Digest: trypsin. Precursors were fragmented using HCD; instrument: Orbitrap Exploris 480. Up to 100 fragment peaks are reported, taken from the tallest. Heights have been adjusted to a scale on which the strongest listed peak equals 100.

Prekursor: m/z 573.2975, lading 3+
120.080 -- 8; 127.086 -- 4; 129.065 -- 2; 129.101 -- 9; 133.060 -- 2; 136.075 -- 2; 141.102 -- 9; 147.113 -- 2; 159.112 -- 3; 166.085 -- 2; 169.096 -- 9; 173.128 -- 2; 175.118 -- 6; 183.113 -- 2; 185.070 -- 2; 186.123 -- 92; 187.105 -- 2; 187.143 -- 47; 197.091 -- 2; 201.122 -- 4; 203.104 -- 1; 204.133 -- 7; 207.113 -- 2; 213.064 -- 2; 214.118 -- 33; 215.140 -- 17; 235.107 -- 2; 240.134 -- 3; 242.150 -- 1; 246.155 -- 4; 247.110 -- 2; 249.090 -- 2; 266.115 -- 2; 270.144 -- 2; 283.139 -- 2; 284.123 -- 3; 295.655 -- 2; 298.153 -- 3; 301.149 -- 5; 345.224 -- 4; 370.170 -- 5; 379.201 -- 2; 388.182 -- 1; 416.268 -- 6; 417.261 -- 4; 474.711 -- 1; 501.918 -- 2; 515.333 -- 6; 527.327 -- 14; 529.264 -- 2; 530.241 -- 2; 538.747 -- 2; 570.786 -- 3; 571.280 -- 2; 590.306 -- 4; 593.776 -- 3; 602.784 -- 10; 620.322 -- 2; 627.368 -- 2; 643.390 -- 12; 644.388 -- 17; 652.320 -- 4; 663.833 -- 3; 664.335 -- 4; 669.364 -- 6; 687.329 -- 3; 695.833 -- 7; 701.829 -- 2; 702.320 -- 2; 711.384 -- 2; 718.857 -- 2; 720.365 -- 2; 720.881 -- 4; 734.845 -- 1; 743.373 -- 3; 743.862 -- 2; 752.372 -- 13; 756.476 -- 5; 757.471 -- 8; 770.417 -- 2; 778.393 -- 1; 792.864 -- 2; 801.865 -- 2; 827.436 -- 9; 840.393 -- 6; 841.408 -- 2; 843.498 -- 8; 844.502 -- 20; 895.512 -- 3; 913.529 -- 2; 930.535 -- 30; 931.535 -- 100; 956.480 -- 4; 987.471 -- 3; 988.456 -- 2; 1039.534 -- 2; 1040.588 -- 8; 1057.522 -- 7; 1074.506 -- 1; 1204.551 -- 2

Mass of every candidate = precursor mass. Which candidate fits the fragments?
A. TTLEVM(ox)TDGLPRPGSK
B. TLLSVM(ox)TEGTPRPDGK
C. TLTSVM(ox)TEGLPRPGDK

B, namely TLLSVM(ox)TEGTPRPDGK. Counting the matched b and y ions gives 2 for A, 14 for B and 4 for C.

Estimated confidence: near certain, 99%
Annotated peaks: 186.123 -> y2-H2O, 187.143 -> a2, 215.140 -> b2, 752.372 -> y14++, 602.784 -> y11++, 129.101 -> y1-H2O, 827.436 -> y8, 1057.522 -> y10, 695.833 -> y13++, 204.133 -> y2, 669.364 -> y6, 301.149 -> y3-H2O, 664.335 -> y13-CH4SO++ isotope, 652.320 -> y12++, 956.480 -> y9, 663.833 -> y13-CH4SO++, 743.373 -> y14-H2O++, 593.776 -> y11-H2O++, 687.329 -> y13-NH3++, 570.786 -> y11-CH4SO++, 743.862 -> y14-NH3++, 187.105 -> y2-NH3, 1039.534 -> y10-H2O, 1204.551 -> y11, 147.113 -> y1, 620.322 -> y12-CH4SO++, 770.417 -> y7, 529.264 -> y10++, 501.918 -> y14+++